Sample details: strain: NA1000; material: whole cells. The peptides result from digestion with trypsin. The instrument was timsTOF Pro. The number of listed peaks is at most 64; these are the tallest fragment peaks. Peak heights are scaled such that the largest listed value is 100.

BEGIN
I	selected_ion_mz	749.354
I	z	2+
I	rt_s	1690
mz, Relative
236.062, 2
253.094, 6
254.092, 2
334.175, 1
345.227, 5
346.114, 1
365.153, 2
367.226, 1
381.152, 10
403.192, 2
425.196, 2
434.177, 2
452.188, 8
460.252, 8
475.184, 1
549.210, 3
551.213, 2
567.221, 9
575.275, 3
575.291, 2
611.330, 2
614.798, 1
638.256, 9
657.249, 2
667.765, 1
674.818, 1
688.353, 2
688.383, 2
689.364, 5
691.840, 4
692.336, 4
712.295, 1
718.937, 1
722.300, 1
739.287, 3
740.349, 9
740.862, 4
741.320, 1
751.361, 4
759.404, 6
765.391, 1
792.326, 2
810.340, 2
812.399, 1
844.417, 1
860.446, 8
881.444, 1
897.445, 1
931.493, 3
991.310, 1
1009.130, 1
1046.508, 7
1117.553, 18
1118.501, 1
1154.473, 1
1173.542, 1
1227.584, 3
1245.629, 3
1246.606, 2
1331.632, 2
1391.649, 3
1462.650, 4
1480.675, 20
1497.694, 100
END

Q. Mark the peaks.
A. 345.227 y3 +LGR | 460.252 y4 +D | 575.275 y5 +D | 688.353 y6 +L | 759.404 y7 +A | 860.446 y8 +T | 931.493 y9 +A | 1046.508 y10 +D | 1117.553 y11 +A | 1245.629 y12 +Q | 691.840 y13^2 +H | 253.094 b2 +DH | 381.152 b3 +Q | 452.188 b4 +A | 567.221 b5 +D | 638.256 b6 +A | 739.287 b7 +T | 810.340 b8 +A | 1227.584 y12-H2O | 614.798 y12-NH3^2 | 434.177 b4-H2O | 549.210 b5-H2O | 792.326 b8-H2O | 740.349 p-H2O^2 | 1497.694 p | 692.336 y13^2 isotope

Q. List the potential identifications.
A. DHQADATALDDLGR, 0.99

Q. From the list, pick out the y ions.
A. y3, y4, y5, y6, y7, y8, y9, y10, y11, y12 and y13.

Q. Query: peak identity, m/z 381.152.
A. m/z 381.152: b3, the first 3 residues (DHQ), charge 1+.

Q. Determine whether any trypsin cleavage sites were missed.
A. Count: 0.

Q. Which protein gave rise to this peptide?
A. Na(+)/H(+) antiporter NhaA (nhaA, Q9AAZ2), residues 396 to 409.